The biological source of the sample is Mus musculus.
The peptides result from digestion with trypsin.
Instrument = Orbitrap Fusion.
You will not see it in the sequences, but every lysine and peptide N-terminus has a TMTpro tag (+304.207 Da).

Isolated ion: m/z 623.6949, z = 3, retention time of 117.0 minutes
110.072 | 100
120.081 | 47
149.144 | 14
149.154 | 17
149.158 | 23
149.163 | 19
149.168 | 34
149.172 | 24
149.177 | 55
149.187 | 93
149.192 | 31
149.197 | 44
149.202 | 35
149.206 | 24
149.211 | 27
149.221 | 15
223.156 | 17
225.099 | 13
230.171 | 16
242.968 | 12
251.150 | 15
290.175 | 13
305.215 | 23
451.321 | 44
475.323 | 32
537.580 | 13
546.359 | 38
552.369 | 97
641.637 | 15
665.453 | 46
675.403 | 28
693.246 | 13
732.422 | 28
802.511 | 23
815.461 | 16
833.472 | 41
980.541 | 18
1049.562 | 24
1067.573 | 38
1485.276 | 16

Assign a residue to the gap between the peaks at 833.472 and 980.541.
With a residue mass of 147.068, phenylalanine (F) matches the gap of 147.069.

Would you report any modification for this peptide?
No, none to report.

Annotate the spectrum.
451.32 [y1 +K], 552.37 [y2 +T], 665.45 [y3 +L], 802.51 [y4 +H], 475.32 [b2 +GI], 546.36 [b3 +A], 675.40 [b4 +E], 732.42 [b5 +G], 833.47 [b6 +T], 980.54 [b7 +F], 1067.57 [b8 +S], 815.46 [b6-H2O], 1049.56 [b8-H2O], 223.16 [internal HL-CO], 225.10 [internal SH], 251.15 [internal HL], 110.07 [H immonium], 120.08 [F immonium], 305.22 [tag ion]

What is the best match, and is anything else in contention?
GIAEGTFSHLTK - firm, 99%

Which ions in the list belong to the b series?
b2, b3, b4, b5, b6, b7 and b8.

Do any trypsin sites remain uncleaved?
None were missed.

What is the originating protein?
Leucine-rich repeat transmembrane protein FLRT2 (Flrt2, Q8BLU0), residues 220 to 231.

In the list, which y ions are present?
y1, y2, y3 and y4.